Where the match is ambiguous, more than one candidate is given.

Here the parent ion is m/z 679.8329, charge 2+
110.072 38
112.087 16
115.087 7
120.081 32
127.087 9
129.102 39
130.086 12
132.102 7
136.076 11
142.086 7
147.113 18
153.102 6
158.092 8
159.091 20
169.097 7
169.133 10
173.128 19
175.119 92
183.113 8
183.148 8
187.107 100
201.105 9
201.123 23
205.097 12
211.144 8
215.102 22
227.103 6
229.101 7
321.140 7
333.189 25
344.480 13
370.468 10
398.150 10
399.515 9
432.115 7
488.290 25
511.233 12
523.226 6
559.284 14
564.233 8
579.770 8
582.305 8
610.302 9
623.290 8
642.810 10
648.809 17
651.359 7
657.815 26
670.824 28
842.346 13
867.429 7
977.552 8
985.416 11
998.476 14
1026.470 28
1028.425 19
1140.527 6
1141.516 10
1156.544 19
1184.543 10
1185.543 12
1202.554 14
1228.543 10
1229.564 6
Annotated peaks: y(1)+ (175.119) | y(3)+ (333.189) | y(8)++ (523.226) | y(9)++ (579.770) | y(10)++ (623.290) | b(2)+ (201.123) | b(8)+ (1026.470) | b(10)+ (1184.543) | y(1)-NH3+ (158.092) | y(5)-NH3+ (564.233) | y(7)-NH3+ (842.346) | y(8)-NH3+ (1028.425) | y(9)-H2O+ (1140.527) | y(9)-NH3+ (1141.516) | y(10)-NH3+ (1228.543) | b(2)-H2O+ (183.113) | a(2)+ (173.128) | a(8)+ (998.476) | a(10)+ (1156.544) | precursor-H2O++ (670.824) | Imm-R-NH3 (112.087) | Imm-F (120.081) | Imm-W (159.091) | b(10)+ 13C (1185.543)
Candidate: ISIWMFPEGTR with a sodium ion in place of a proton (+21.982 Da) (unlocalised)
Est. probability: 90%
Precursor neutral mass: 1357.651 Da

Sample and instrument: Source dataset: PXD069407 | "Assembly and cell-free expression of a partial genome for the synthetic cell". Peptides were generated by digestion with trypsin. Instrument of acquisition: Q Exactive.